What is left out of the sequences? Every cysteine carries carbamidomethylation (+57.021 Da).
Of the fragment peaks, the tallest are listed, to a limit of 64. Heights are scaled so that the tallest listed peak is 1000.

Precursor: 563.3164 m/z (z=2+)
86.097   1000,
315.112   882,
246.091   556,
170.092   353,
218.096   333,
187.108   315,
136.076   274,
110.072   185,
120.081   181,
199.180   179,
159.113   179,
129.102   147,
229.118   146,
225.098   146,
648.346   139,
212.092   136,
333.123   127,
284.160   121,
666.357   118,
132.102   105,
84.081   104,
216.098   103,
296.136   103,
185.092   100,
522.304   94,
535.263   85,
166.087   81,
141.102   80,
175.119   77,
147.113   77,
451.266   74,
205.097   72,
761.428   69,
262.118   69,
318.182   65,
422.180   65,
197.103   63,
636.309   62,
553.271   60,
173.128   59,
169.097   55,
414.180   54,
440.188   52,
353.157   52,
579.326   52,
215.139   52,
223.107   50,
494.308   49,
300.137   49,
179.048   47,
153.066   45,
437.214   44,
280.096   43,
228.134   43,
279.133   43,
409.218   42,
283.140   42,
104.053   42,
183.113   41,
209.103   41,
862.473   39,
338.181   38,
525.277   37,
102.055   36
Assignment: LISHAGSLTNL, probability 0.85
Mods: none
Formula: C49H84N14O16
Calculated monoisotopic mass: 1124.6190 Da
Precursor error: -0.6 ppm
Share of listed intensity explained: 32%
Cleavages seen: 5 of 10
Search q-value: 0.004
From protein: Nucleolar protein 56 (NOP56, Q12460)
Protein's organism: Saccharomyces cerevisiae
Neutral mass: 1124.618 Da
Peptide ends: one end was not made by the enzyme
Order not shown by the fragments: L1-H4, L8-N10
Ions assigned:
ion	m/z
immonium L/I	86.10
immonium H	110.07
y1	132.10
a2	199.18
AGS internal	216.10
y2-H2O	228.13
y2-NH3	229.12
SHA internal	296.14
ISH internal	338.18
SHAG internal	353.16
ISHA internal	409.22
b4	451.27
a5	494.31
b5	522.30
b6	579.33
b7-H2O	648.35
b7	666.36
b8-H2O	761.43
b9-H2O	862.47

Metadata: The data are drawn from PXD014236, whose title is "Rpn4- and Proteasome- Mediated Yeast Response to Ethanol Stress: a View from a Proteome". Sample source (organism): Saccharomyces cerevisiae. The sample: medium: YPD. enzyme=trypsin. The data come from Q Exactive HF.